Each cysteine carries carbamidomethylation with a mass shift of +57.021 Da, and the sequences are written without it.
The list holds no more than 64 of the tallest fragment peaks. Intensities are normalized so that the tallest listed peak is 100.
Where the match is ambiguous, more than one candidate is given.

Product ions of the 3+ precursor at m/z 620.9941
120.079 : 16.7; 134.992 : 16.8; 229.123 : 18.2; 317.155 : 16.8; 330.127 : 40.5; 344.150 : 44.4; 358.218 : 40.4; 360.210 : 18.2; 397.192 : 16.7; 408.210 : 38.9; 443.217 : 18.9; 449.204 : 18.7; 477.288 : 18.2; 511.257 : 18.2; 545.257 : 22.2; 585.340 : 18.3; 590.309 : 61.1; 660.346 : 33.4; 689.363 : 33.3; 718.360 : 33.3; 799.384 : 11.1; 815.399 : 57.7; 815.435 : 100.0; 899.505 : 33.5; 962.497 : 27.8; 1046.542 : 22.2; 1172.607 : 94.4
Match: LDDVVFPLFPQGGGFPR, very high
Modifications: none
Formula: C89H129N21O23
Monoisotopic mass: 1859.9570 Da
Error: +1.9 ppm
Matched intensity: 69%
Bonds covered: 9 of 16
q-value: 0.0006
Neutral mass: 1859.960 Da
Order taken from the database: L1-D2, P7-L8, G12-R17
Ions assigned: y6 at 590.309, y7 at 718.360, y8 at 815.435, y8(2+) at 408.210, y9 at 962.497, y11 at 1172.607, y12(2+) at 660.346, b2 at 229.123, b3 at 344.150, b4 at 443.217, b6 at 689.363, b8 at 899.505, b9 at 1046.542, internal FPL at 358.218, immonium F at 120.079

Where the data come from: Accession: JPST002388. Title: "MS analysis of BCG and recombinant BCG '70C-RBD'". Experimental condition: organism: Mycobacterium bovis BCG; medium: Sauton medium; extract: SDS-PAGE gel band, in-gel trypsin digest. Proteins were subjected to digestion with trypsin. Measurements were performed with TripleTOF 5600 as the instrument.